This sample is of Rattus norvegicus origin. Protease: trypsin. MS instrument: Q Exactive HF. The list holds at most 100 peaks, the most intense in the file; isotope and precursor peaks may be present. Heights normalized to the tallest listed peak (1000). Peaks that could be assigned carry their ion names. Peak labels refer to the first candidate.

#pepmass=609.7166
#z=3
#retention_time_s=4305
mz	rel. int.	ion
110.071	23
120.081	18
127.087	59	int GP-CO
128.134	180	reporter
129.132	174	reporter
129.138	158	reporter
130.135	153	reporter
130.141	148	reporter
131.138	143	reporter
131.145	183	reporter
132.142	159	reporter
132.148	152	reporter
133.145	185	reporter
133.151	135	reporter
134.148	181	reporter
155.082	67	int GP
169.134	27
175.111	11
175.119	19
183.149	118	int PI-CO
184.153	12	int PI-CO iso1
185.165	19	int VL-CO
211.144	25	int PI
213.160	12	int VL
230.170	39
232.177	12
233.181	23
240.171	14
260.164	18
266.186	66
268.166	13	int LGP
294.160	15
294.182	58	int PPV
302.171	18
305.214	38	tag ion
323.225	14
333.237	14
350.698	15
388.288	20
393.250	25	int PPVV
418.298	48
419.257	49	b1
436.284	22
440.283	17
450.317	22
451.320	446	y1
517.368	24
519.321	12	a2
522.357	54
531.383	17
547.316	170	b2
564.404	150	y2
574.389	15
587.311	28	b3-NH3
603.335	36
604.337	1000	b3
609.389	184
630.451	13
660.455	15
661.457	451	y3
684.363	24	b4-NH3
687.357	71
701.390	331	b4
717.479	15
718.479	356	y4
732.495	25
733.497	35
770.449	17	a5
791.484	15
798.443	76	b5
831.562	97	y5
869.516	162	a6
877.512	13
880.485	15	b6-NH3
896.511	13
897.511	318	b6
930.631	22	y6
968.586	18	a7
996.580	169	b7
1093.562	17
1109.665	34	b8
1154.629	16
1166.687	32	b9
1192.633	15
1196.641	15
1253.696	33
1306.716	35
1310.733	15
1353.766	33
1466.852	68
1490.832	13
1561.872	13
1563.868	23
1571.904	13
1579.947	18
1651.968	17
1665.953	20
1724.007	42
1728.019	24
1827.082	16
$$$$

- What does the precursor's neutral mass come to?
  That works out to 1826.128 Da: (m/z − 1.00728) × 3.

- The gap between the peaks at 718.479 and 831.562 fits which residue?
  That is a gap of 113.083, so it matches leucine or isoleucine (L/I) (residue mass 113.084).

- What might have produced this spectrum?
  #1 (tmtpro)-NQGPPVVLGPIK(tmtpro)	0.99

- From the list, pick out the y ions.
  y1, y2, y3, y4, y5 and y6.